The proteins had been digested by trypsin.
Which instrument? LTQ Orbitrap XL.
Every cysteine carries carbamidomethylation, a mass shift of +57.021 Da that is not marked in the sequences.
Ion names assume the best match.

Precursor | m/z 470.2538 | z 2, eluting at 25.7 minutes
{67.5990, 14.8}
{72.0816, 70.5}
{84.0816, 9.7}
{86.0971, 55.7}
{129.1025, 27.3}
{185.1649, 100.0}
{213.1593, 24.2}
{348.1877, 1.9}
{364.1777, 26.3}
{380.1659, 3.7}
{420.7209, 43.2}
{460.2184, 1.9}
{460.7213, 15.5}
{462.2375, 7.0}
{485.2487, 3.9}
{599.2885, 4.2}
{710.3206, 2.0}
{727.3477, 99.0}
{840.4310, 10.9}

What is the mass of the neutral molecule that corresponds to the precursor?
938.493 Da, calculated as (m/z − 1.00728) × 2.

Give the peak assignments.
ion	m/z
imm. V	72.0816
imm. K-NH3	84.0816
imm. L/I	86.0971
y1-H2O	129.1025
a2	185.1649
b2	213.1593
y4	348.1877
y8 2+	364.1777
internal GANH	380.1659
y9 2+	420.7209
y5	485.2487
y6	599.2885
y8-NH3	710.3206
y8	727.3477
y9	840.4310

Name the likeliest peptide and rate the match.
VLGANHGGSK (prob. 0.99)